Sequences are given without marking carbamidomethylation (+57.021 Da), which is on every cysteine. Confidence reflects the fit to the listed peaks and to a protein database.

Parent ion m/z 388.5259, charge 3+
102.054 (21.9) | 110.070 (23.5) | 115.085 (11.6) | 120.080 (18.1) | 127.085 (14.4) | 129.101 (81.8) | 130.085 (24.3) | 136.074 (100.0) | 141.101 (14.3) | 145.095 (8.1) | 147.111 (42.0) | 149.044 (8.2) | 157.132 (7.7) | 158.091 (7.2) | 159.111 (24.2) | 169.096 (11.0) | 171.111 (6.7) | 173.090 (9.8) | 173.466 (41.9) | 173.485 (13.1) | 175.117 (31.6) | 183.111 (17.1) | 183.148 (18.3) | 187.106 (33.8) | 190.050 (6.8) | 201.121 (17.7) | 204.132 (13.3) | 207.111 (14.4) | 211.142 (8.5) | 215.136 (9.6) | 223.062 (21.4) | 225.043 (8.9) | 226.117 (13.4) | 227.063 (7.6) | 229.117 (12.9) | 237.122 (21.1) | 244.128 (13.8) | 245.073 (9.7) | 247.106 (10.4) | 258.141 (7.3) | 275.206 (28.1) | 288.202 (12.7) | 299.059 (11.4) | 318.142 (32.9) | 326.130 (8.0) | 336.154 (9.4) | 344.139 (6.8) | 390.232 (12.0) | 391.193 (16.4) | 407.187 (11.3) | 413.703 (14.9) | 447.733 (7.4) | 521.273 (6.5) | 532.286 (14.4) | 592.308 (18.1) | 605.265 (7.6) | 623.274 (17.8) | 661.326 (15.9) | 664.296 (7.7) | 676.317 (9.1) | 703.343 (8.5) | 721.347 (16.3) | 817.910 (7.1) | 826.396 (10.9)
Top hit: VEDVEAMDKK - 99%
Modified residues: none; Formula: C48H82N12O19S; Monoisotopic mass: 1162.5540 Da; Intensity explained: 31%; Neutral mass: 1162.556 Da
Peak identities:
imm. E: 102.05
y1-H2O: 129.10
y1-NH3: 130.09
y1: 147.11
y3-NH3++: 187.11
a2: 201.12
b2: 229.12
y2: 275.21
b3-H2O: 326.13
b3: 344.14
y3: 390.23
y4: 521.27
y5: 592.31
y6-H2O: 703.34
y6: 721.35

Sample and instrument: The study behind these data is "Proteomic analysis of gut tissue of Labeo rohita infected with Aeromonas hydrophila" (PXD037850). Sample species: Labeo rohita. Recorded for this sample: material: intestine tissue; treatment: vehicle (PBS injection); time: 48 hours post infection. The peptides result from digestion with trypsin. Acquired on Orbitrap Fusion with HCD.